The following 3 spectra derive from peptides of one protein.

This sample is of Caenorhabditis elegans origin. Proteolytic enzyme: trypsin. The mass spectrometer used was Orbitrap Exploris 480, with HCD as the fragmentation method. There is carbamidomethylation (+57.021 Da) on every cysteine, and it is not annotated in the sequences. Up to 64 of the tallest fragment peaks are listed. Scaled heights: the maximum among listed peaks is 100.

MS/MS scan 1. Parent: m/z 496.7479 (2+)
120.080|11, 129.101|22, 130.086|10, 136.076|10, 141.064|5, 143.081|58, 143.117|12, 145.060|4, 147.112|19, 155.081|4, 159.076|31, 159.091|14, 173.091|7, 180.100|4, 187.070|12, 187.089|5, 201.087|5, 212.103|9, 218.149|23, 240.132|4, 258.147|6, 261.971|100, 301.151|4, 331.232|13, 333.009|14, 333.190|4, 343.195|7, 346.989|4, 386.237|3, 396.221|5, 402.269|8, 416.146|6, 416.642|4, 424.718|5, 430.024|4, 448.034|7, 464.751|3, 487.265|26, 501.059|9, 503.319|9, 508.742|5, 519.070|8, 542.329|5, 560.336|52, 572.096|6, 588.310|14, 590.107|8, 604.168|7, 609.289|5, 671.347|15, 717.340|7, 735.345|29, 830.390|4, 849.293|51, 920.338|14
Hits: {"SGIM[+15.9949]TPGWK": 0.99}
Fragment ions: y1 +K (147.11), y2 +W (333.19), y4 +PG (487.27), y5 +T (588.31), y6 +M[+15.9949] (735.35), y7 2+ +I (424.72), b2 +SG (145.06), b3 +I (258.15), y1-H2O (129.10), y1-NH3 (130.09), y6-CH4SO (671.35), y6-H2O (717.34), b3-H2O (240.13), imm(W) (159.09)

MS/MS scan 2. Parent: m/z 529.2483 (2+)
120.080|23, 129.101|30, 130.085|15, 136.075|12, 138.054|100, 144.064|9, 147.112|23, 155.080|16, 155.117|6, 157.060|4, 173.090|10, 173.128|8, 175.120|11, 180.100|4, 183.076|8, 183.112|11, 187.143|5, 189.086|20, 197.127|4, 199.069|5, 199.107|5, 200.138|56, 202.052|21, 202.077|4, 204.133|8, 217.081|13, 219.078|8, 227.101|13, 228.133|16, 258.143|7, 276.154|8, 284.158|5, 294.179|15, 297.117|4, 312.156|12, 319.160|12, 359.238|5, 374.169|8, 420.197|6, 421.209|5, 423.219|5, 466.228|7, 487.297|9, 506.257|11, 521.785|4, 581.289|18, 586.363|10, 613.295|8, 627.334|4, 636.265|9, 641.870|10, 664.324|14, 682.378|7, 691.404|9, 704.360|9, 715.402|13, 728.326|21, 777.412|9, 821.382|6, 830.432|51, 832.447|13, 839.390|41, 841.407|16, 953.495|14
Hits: {"DTLM[+15.9949]SAFEK": 0.99}
Fragment ions: y1 +K (147.11), y2 +E (276.15), y3 +F (423.22), y5 +SA (581.29), y6 +M[+15.9949] (728.33), y7 +L (841.41), y7 2+ (421.21), b2 +DT (217.08), y1-H2O (129.10), y1-NH3 (130.09), y2-H2O (258.14), y6-CH4SO (664.32), y7-CH4SO (777.41), b2-H2O (199.07), b3-H2O (312.16), a2 (189.09), imm(F) (120.08)

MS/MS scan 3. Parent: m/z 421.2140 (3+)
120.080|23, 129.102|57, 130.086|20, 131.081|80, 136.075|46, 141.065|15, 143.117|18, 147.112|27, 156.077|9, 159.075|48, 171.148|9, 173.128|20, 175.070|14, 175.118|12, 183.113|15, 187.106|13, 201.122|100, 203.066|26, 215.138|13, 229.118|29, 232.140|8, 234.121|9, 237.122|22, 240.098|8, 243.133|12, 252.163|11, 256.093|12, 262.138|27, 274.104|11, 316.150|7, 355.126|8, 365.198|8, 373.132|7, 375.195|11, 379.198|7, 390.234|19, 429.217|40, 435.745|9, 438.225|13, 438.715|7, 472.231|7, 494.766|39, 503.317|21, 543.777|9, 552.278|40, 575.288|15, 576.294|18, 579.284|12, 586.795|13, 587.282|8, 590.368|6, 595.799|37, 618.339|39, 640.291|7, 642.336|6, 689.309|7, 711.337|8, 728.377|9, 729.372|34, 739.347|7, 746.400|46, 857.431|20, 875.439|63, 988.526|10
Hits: {"ASDLEQDLKDK": 0.99}
Fragment ions: y1 +K (147.11), y2 +D (262.14), y3 +K (390.23), y4 +L (503.32), y4 2+ (252.16), y5 +D (618.34), y6 +Q (746.40), y7 +E (875.44), y7 2+ (438.23), y8 +L (988.53), y8 2+ (494.77), y9 2+ +D (552.28), y10 2+ +S (595.80), b2 +AS (159.08), b3 +D (274.10), y1-H2O (129.10), y1-NH3 (130.09), y3-NH3 2+ (187.11), y6-NH3 (729.37), y7-H2O (857.43), y7-H2O 2+ (429.22), y10-H2O 2+ (586.80), y10-NH3 2+ (587.28), b2-H2O (141.07), b3-H2O (256.09), a2 (131.08), internal SD-CO (175.07), internal DL-CO (201.12), internal SD (203.07), internal LE-CO (215.14), internal DL (229.12), internal LE (243.13), internal SDL (316.15), internal EQD (373.13)

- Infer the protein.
  Pre-mRNA-processing factor 6 (prp-6, Q9GRZ2).

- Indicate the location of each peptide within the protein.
  SGIMTPGWK (244-252), ASDLEQDLKDK (405-415), DTLMSAFEK (655-663).

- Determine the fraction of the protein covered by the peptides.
  Covered residues: 29/968 (3%).